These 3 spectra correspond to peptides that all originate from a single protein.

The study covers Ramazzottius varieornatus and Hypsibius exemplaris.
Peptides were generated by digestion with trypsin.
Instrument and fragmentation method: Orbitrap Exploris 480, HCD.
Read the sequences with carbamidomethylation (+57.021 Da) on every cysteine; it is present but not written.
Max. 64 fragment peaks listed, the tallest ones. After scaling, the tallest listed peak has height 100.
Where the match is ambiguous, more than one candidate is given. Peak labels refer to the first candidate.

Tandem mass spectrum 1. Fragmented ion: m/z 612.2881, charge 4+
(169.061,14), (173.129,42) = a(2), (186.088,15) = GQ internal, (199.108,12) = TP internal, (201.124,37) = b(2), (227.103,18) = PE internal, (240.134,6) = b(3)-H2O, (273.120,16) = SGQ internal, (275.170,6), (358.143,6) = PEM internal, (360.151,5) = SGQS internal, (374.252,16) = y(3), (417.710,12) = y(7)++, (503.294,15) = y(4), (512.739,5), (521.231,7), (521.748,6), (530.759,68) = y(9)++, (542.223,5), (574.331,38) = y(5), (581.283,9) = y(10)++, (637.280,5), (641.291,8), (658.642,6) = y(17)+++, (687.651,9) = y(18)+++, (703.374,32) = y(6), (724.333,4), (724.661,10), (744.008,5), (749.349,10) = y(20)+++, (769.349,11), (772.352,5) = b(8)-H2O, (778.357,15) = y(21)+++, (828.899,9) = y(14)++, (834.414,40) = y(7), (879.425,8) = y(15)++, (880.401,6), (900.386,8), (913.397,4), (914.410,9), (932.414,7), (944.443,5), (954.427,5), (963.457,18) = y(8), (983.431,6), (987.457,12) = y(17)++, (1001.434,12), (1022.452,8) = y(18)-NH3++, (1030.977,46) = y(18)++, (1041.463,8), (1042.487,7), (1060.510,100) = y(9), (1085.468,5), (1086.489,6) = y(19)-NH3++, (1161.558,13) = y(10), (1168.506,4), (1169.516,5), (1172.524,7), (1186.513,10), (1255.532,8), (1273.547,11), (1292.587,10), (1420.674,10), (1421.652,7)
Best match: ISGQSSETHVQMTPEMEAEARK (secure, 99%)

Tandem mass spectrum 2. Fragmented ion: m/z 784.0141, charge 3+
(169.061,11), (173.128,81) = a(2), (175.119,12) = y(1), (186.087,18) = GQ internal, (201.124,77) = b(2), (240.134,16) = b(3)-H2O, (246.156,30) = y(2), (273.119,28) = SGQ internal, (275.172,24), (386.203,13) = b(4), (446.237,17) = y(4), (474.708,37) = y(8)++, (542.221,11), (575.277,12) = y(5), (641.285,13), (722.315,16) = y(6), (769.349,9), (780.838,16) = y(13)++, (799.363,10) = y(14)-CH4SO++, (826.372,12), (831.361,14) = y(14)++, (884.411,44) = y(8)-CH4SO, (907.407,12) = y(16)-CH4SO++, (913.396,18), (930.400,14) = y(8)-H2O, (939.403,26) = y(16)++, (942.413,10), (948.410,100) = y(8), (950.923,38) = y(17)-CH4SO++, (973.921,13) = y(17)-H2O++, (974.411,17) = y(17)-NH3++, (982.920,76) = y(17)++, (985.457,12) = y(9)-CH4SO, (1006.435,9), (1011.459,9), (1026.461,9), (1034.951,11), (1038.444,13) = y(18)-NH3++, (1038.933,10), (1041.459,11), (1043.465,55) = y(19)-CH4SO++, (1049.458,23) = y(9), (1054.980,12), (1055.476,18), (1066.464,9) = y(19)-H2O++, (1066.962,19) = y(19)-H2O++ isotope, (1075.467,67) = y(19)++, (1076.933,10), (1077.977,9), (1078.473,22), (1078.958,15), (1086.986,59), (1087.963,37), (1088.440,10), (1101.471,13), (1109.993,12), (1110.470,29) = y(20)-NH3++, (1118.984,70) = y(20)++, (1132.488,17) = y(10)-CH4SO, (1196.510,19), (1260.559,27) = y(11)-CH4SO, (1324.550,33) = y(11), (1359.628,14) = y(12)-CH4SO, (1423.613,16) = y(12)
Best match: ISGQSSETHVQM[+15.9949]TPEM[+15.9949]EAEAR (secure, 99%)

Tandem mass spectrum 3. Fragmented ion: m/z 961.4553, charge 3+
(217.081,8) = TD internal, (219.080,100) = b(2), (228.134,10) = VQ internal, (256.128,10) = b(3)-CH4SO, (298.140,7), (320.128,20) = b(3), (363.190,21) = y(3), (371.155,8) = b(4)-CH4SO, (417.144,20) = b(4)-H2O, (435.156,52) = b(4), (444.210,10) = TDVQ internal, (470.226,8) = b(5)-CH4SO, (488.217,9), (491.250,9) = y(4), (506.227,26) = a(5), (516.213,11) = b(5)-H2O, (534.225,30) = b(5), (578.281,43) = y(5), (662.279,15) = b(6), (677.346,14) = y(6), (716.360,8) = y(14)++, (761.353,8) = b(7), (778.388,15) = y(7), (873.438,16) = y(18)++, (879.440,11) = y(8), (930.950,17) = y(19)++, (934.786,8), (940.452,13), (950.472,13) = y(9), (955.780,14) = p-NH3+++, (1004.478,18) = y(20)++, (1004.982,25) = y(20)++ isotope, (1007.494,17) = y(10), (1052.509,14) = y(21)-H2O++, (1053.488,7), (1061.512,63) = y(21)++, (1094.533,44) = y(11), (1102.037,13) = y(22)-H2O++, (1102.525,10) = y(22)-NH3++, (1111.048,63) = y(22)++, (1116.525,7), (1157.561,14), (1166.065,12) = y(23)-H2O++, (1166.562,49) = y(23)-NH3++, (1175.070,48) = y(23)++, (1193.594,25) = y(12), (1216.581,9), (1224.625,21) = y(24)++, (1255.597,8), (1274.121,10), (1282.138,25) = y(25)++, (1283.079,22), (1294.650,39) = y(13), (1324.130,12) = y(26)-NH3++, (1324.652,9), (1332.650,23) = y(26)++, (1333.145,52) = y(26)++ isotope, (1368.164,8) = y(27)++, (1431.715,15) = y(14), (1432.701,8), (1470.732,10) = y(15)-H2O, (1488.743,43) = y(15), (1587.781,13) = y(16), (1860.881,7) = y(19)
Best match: M[+15.9949]ATDVQVNFDSAVGHTVSGATTVSQSEK (secure, 99%)

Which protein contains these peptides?
Cytosolic-abundant heat soluble protein 2 (CAHS2, J7MDG6, Ramazzottius varieornatus).

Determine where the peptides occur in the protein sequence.
ISGQSSETHVQMTPEMEAEAR (67-87), ISGQSSETHVQMTPEMEAEARK (67-88), MATDVQVNFDSAVGHTVSGATTVSQSEK (183-210).

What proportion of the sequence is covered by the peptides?
They cover 50 of 216 residues (23%).